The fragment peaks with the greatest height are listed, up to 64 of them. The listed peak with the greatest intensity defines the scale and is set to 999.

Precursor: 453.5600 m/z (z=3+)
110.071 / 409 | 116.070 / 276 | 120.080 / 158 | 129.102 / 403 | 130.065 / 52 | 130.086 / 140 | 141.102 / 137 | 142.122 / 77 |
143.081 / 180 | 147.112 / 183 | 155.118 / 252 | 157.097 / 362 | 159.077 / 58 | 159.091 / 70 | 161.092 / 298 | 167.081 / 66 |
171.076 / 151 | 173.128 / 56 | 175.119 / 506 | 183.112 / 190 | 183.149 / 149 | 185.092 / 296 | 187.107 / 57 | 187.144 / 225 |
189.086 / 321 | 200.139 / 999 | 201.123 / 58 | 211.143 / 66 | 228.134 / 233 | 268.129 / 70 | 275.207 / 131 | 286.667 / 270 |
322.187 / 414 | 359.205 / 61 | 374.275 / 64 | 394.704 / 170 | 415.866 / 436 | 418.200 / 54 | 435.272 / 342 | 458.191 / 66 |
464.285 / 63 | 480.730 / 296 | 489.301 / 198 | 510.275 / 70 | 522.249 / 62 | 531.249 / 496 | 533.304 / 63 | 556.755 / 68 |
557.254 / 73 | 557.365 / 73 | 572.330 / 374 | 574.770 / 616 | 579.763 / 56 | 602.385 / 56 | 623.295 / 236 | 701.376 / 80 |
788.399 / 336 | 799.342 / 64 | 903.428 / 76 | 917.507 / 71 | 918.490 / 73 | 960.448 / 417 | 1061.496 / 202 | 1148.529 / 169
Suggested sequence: IPSTGDSEHLFR
How sure: 99%
Runners-up: -
Elemental formula: C59H91N17O20
Theoretical neutral mass: 1357.6626 Da
Intensity explained: 61%
Protein match: Cadherin-related family member 2 (CDHR2, Q9BYE9)
Position in protein: 167-178
Species: Homo sapiens
Measured neutral mass: 1357.658 Da
Residues the ladder does not order: none
Peaks accounted for: imm H = 110.071 | imm F = 120.080 | PS-CO internal = 157.097 | TG internal = 159.077 | ST-CO internal = 161.092 | PS-H2O internal = 167.081 | ST-H2O internal = 171.076 | y(1) = 175.119 | a(2) = 183.149 | PS internal = 185.092 | ST internal = 189.086 | b(2) = 211.143 | y(4) 2+ = 286.667 | y(2) = 322.187 | y(6) 2+ = 394.704 | y(11) 3+ = 415.866 | y(3) = 435.272 | y(8) 2+ = 480.730 | y(9)-H2O 2+ = 522.249 | y(9) 2+ = 531.249 | y(4) = 572.330 | y(10) 2+ = 574.770 | y(11) 2+ = 623.295 | y(5) = 701.376 | y(6) = 788.399 | y(7) = 903.428 | y(8) = 960.448 | y(9) = 1061.496 | y(10) = 1148.529

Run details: The origin of the sample is Homo sapiens. Sample conditions: material: urine; clinical group: healthy; extract: protein fraction (ultrafiltration retentate, digested); fraction: fraction 6; method: LC-MS/MS, Q Exactive. The method of fragmentation was HCD.